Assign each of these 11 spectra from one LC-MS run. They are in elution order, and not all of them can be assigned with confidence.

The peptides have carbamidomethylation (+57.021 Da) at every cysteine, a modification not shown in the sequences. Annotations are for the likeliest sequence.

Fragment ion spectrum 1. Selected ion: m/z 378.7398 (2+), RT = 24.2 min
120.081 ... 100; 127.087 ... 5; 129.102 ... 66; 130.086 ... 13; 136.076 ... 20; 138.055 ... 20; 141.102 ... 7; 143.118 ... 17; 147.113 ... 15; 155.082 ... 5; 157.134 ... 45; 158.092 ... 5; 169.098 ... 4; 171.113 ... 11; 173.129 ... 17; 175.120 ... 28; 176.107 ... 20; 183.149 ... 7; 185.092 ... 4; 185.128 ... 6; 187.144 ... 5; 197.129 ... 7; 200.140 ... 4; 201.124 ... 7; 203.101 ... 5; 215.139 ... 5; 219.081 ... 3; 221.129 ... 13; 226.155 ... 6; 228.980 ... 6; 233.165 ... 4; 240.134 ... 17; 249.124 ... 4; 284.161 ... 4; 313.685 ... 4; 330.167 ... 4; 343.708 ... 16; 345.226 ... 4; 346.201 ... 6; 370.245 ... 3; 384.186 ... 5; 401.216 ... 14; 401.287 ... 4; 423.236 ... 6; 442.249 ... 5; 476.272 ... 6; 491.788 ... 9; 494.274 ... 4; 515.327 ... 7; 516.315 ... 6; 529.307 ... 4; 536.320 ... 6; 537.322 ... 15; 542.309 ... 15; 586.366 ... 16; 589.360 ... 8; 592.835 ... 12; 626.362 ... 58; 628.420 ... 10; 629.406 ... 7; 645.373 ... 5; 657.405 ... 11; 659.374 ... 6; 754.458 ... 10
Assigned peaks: no ion series assigned
Match: no confident match

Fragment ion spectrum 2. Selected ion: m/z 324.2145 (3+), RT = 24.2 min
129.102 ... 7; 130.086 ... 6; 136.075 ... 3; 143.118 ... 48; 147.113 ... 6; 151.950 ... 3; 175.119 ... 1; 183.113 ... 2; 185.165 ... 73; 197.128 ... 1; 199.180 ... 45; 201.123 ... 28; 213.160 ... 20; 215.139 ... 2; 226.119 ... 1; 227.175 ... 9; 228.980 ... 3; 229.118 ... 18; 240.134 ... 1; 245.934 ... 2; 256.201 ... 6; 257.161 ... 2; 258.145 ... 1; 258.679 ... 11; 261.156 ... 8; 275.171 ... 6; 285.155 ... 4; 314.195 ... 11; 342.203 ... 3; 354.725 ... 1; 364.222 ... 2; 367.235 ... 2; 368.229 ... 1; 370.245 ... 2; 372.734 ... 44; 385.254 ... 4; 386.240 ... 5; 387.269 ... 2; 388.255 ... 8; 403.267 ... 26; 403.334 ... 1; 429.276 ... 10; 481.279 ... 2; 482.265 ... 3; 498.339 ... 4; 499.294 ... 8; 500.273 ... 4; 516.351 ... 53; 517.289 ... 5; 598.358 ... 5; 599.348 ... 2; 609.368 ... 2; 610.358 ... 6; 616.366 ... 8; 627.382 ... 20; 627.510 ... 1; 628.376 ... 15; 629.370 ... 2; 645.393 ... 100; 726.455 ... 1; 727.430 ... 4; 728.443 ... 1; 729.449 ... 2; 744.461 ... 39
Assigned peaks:
147.113  y1 +K
261.156  y2 +N
403.267  y3 +K[Methyl]
516.351  y4 +I
258.679  y4(2+)
645.393  y5 +E
744.461  y6 +V
372.734  y6(2+)
429.276  y7(2+) +I
227.175  b2 +II
129.102  y1-H2O
130.086  y1-NH3
385.254  y3-H2O
386.240  y3-NH3
498.339  y4-H2O
627.382  y5-H2O
314.195  y5-H2O(2+)
726.455  y6-H2O
727.430  y6-NH3
364.222  y6-NH3(2+)
199.180  a2
185.165  IV-CO internal
201.123  VE-CO internal
213.160  IV internal
229.118  VE internal
256.201  IK[Methyl] internal
257.161  K[Methyl]N internal
342.203  IVE internal
370.245  IK[Methyl]N internal
Match: IIVEIK[Methyl]NK, 20%; IIVEIKNK[Methyl], 10%
These differ only in where the modification sits.

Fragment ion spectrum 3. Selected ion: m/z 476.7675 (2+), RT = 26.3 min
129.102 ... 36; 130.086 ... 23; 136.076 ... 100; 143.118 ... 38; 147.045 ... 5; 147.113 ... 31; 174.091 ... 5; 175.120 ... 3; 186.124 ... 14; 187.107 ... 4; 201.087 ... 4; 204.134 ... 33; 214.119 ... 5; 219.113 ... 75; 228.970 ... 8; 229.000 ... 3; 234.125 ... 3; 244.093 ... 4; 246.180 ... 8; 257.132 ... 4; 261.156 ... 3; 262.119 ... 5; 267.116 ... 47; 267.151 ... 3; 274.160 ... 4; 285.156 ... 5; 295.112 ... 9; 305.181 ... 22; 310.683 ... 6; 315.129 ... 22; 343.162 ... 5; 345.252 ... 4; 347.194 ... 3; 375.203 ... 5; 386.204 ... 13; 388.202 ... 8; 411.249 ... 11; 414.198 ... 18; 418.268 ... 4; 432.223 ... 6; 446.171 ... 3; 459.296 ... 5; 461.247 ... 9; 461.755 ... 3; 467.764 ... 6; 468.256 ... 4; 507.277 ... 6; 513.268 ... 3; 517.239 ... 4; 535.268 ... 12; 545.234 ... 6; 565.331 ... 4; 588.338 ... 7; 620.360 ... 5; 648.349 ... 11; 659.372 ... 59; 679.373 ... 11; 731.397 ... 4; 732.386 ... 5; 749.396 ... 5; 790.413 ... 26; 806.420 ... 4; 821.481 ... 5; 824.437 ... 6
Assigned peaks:
147.113  y1 +K
204.134  y2 +G
305.181  y3 +T
418.268  y4 +L
565.331  y5 +F
679.373  y6 +N
821.481  y7 +K[Methyl]
411.249  y7(2+)
274.160  b2 +MK[Methyl]
388.202  b3 +N
535.268  b4 +F
648.349  b5 +L
749.396  b6 +T
375.203  b6(2+)
806.420  b7 +G
129.102  y1-H2O
130.086  y1-NH3
186.124  y2-H2O
187.107  y2-NH3
257.132  b2-NH3
731.397  b6-H2O
732.386  b6-NH3
620.360  a5
467.764  parent-H2O(2+)
468.256  parent-NH3(2+)
Match: MK[Methyl]NFLTGK, 90%
Mods: methylation on K2 | Precursor mass error: -0.8 ppm | Order taken from the database: none

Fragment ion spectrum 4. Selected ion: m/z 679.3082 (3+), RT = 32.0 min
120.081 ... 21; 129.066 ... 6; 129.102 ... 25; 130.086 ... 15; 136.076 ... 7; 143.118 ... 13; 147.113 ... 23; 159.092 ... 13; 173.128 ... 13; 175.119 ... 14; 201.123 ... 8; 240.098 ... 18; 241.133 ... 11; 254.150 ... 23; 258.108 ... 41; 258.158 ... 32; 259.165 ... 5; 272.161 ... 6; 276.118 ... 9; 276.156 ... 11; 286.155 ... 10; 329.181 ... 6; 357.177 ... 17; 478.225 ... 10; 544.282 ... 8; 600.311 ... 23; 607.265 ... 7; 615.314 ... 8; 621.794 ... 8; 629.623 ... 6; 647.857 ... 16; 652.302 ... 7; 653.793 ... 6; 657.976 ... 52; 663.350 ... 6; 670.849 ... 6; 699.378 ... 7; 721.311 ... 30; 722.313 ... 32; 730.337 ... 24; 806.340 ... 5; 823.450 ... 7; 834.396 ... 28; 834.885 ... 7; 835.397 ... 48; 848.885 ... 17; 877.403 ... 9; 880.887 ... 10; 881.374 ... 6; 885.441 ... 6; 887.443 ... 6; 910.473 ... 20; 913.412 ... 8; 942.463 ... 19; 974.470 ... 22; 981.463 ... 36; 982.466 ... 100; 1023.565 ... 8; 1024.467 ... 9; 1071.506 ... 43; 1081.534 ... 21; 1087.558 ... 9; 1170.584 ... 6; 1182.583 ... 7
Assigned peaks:
147.113  y1 +K
276.156  y2 +E
653.793  y10(2+)
730.337  b6
877.403  b7 +F
1182.583  b9 +YK[Methyl]
880.887  b14(2+)
129.102  y1-H2O
130.086  y1-NH3
120.081  F immonium
136.076  Y immonium
Match: RLESDEFYK[Methyl]MCTGEEK, 35%

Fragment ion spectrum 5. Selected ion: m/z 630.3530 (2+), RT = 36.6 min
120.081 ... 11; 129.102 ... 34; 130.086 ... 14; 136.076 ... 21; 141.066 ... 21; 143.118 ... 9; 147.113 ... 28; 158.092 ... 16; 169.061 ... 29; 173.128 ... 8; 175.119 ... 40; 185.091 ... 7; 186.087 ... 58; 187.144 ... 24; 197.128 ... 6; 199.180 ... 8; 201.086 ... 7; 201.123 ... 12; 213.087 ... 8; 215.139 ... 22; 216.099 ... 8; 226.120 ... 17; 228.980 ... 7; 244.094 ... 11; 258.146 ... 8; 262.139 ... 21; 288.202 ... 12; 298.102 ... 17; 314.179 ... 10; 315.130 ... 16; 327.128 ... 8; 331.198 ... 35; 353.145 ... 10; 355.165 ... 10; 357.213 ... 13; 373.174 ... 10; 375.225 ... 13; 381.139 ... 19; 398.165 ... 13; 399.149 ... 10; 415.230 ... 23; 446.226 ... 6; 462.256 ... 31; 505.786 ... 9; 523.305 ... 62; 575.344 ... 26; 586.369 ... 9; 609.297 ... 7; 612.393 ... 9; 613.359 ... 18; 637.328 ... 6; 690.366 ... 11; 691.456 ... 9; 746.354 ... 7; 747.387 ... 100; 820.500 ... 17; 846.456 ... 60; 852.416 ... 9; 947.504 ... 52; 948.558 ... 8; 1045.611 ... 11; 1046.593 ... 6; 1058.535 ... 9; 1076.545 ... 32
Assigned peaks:
147.113  y1 +K
691.456  y6
820.500  y7 +E
948.558  y8 +Q
1045.611  y9 +P
523.305  y9(2+)
129.102  y1-H2O
130.086  y1-NH3
120.081  F immonium
Match: VDPQEFVK[Methyl]GVK, 35%

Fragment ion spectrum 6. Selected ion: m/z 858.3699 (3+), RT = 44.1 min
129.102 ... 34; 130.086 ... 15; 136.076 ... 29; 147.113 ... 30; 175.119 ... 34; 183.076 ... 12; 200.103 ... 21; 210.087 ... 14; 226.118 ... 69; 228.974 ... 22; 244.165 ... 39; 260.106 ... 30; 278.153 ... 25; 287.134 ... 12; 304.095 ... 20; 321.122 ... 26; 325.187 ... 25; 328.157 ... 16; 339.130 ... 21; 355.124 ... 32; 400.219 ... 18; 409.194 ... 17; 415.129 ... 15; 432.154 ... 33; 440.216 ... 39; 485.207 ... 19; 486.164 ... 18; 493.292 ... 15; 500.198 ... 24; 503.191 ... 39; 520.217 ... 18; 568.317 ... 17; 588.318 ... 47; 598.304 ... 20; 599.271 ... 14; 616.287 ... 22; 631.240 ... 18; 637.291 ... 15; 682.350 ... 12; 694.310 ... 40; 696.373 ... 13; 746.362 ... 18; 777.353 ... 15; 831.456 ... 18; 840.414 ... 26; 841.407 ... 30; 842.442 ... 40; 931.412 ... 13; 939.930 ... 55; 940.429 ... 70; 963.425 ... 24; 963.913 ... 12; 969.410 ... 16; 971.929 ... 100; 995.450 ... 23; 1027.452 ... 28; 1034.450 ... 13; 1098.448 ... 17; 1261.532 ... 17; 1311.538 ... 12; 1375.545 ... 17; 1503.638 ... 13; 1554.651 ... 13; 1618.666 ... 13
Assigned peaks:
147.113  y1 +K
278.153  y2 +M
409.194  y3 +M
637.291  y5 +PM
694.310  y6 +G
969.410  y8 +QM[Oxidation]
485.207  y8(2+)
1098.448  y9 +E
1261.532  y10 +Y
1375.545  y11 +N
1503.638  y12 +K
1618.666  y13 +D
971.929  y16(2+) +PQV
304.095  b3 +N[Deamidated]GM
432.154  b4 +Q
503.191  b5 +A
631.240  b6 +Q
129.102  y1-H2O
130.086  y1-NH3
1034.450  y9-CH4SO
939.930  y16-CH4SO(2+)
963.425  y16-NH3(2+)
1027.452  y17-NH3(2+)
415.129  b4-NH3
486.164  b5-NH3
931.412  b16-H2O(2+)
325.187  PQV internal
440.216  PQVD internal
682.350  PQVDKN internal
136.076  Y immonium
940.429  y16-CH4SO(2+)+i
Match: N[Deamidated]GMQAQPQVDKNYEQM[Oxidation]GPMMMK, 95%
Mods: deamidation on N1 and oxidation on M16 | Precursor mass error: -0.4 ppm | Order taken from the database: N1-M3, P7-V9, Q15-M16, P18-M19

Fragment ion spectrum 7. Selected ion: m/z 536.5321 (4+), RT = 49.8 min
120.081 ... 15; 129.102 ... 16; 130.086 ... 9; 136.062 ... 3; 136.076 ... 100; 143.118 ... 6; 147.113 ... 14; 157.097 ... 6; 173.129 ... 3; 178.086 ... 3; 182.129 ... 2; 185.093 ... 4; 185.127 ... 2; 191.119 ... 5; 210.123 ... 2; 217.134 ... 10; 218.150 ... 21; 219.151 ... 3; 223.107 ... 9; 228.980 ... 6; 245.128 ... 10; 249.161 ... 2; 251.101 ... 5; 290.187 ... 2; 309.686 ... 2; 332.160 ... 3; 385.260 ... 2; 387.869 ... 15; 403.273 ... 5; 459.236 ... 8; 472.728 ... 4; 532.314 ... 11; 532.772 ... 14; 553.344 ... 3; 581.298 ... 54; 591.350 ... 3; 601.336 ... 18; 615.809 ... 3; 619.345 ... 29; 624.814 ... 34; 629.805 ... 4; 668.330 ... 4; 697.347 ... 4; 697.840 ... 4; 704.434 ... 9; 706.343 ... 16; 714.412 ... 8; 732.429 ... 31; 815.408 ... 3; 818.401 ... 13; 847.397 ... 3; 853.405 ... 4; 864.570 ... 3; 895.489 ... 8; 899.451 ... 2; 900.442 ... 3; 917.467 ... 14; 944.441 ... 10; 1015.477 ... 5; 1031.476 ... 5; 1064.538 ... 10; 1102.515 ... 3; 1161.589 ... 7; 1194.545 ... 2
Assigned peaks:
147.113  y1 +K
218.150  y2 +A
818.401  y7
917.467  y8 +V
459.236  y8(2+)
1064.538  y9 +F
532.772  y9(2+)
1161.589  y10 +P
581.298  y10(2+)
387.869  y10(3+)
624.814  y11(2+) +S
706.343  y12(2+) +Y
290.187  b2 +K[Methyl]F
403.273  b3 +L
532.314  b4 +E
619.345  b5 +S
732.429  b6 +L
895.489  b7 +Y
129.102  y1-H2O
130.086  y1-NH3
899.451  y8-H2O
900.442  y8-NH3
615.809  y11-H2O(2+)
697.347  y12-H2O(2+)
697.840  y12-NH3(2+)
385.260  b3-H2O
601.336  b5-H2O
714.412  b6-H2O
591.350  a5
704.434  a6
157.097  VG internal
185.093  SP internal
217.134  PF-CO internal
223.107  YS-CO internal
245.128  PF internal
251.101  YS internal
332.160  SPF internal
120.081  F immonium
136.076  Y immonium
Match: K[Methyl]FLESLYSPFVGREEEAK, 90%
Mods: methylation on K1 | Precursor mass error: -0.2 ppm | Order taken from the database: K1-F2, G12-E16

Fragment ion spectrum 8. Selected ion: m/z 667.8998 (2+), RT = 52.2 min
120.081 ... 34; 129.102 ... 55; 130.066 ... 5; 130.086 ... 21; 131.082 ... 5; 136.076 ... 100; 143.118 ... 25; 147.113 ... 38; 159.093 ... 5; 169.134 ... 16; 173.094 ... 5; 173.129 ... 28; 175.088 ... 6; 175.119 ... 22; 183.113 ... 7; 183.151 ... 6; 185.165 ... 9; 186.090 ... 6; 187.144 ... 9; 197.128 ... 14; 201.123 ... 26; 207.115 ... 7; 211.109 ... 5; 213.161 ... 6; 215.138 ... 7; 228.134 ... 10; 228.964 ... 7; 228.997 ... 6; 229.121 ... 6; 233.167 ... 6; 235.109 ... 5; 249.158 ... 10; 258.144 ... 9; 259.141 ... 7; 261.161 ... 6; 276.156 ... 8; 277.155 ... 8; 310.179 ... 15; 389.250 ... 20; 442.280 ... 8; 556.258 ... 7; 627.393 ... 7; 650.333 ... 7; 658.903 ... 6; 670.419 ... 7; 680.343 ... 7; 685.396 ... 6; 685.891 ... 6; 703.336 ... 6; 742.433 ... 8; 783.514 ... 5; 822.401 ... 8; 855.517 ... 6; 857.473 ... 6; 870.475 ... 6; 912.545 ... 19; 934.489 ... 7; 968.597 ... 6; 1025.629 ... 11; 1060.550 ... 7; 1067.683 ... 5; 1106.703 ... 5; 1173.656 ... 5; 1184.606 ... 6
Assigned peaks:
147.113  y1 +K
310.179  y2 +Y
1106.703  y9
229.121  b2 +EV
670.419  b6
783.514  b7 +L
912.545  b8 +E
1025.629  b9 +L
129.102  y1-H2O
130.086  y1-NH3
211.109  b2-H2O
201.123  a2
658.903  parent-H2O(2+)
136.076  Y immonium
Match: EVSLK[Methyl]VLELYK, 85%
Mods: methylation on K5 | Precursor mass error: -0.5 ppm | Order taken from the database: E1-V2, S3-V6

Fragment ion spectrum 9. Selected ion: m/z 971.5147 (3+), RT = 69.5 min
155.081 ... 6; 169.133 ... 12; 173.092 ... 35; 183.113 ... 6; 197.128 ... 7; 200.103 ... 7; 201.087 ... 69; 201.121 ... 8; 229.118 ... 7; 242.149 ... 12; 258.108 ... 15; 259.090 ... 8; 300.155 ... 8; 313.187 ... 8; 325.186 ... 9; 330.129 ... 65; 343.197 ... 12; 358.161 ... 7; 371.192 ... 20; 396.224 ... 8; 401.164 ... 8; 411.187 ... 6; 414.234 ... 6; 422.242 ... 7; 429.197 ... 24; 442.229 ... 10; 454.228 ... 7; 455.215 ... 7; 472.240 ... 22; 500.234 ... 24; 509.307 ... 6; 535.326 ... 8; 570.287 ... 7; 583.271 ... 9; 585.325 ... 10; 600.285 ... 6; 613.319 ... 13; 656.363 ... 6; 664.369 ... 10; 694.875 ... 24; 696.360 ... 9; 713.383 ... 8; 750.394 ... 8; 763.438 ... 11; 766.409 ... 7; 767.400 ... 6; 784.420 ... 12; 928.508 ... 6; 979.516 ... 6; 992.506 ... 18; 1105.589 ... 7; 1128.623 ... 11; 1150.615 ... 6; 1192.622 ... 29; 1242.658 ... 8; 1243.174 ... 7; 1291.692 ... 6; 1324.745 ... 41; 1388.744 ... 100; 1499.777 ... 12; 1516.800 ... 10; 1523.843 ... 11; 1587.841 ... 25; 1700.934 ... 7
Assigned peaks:
201.087  b2 +AE
330.129  b3 +E
429.197  b4 +V
500.234  b5 +A
613.319  b6 +L
411.187  b4-H2O
173.092  a2
472.240  a5
585.325  a6
300.155  EVA internal
313.187  ALQ internal
325.186  LQT-H2O internal
343.197  LQT internal
358.161  EEV internal
371.192  IQE internal
414.234  ALQT internal
442.229  QEIA internal
Match: AEEVALQTIQEIAQPISIN[Deamidated]DVELMKK picked at isotope +1, 30%; AEEVALQTIQ[Deamidated]EIAQPISINDVELMKK picked at isotope +1, 10%; AEEVALQTIQEIAQ[Deamidated]PISINDVELMKK picked at isotope +1, 10%; AEEVALQ[Deamidated]TIQEIAQPISINDVELMKK picked at isotope +1, 5%

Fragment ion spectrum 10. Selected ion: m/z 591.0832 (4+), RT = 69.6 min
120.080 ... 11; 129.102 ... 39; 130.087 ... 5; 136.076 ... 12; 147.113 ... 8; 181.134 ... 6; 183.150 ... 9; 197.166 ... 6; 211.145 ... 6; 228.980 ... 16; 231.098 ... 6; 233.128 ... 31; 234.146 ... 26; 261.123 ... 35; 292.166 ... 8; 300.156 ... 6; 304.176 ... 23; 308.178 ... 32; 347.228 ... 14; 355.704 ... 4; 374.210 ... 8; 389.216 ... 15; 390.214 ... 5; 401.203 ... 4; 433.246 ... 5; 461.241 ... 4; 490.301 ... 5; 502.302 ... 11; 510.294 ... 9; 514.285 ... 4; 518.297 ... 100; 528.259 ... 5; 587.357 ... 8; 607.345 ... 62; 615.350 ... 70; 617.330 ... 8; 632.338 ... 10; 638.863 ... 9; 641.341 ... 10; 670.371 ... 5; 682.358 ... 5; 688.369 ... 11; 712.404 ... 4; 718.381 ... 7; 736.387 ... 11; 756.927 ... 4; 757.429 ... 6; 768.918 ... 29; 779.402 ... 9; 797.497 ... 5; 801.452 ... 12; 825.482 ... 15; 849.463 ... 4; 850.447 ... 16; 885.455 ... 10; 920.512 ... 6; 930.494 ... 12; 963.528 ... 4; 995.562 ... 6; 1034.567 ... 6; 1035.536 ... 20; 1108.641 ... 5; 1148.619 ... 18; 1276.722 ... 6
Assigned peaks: no ion series assigned
Match: not identified

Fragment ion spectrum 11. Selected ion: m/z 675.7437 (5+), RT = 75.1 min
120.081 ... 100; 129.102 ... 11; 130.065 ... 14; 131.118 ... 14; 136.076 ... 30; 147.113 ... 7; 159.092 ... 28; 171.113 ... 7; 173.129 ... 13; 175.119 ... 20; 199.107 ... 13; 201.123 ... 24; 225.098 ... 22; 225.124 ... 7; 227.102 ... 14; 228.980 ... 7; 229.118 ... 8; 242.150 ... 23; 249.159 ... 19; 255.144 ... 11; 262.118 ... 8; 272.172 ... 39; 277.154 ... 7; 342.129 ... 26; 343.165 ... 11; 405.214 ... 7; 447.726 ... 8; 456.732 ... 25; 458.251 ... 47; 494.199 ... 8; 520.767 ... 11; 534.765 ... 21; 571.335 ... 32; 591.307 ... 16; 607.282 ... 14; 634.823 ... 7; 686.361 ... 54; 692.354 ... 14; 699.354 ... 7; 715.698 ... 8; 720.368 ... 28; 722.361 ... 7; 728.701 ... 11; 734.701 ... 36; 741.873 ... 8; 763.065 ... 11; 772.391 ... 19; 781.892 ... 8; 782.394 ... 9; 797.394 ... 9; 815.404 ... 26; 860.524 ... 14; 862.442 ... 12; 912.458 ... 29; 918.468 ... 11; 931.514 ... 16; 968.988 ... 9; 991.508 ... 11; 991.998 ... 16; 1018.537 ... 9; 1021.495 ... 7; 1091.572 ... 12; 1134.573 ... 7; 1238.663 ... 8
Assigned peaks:
175.119  y1 +R
272.172  y2 +P
458.251  y3 +W
571.335  y4 +L
686.361  y5 +N[Deamidated]
815.404  y6 +E
912.458  y7 +P
456.732  y7(2+)
225.098  b2 +HS
494.199  b5 +GPD
607.282  b6 +L
720.368  b7 +I
534.765  b10(2+) +PNH
591.307  b11(2+) +L
634.823  b12(2+) +S
781.892  b14(2+) +FF
968.988  b17(2+) +IFN
715.698  b19(3+) +HA
734.701  b20(3+) +G
772.391  b21(3+) +I
255.144  y2-NH3
797.394  y6-H2O
447.726  y7-H2O(2+)
699.354  b13-H2O(2+)
171.113  GI internal
173.129  LS-CO internal
199.107  PE-CO internal
201.123  LS internal
227.102  PE internal
229.118  DL internal
242.150  AGI internal
262.118  FN internal
342.129  PEN[Deamidated] internal
120.081  F immonium
159.092  W immonium
782.394  b14(2+)+i
Match: HSGPDLIPNHLSFFIFNHAGIFPEN[Deamidated]LWPR picked at isotope +1, 90%
Mods: deamidation on N25 | Order taken from the database: H1-S2, G3-D5, P8-H10, I15-N17, H18-A19

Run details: Conditions of this sample: organism: Metallosphaera javensis and Candidatus Micrarchaeota ARM-1; material: whole cells; treatment: co-culture with symbiont ARM-1. The peptides result from digestion with trypsin. Instrument used: Orbitrap Exploris 480. Fragmentation used: HCD.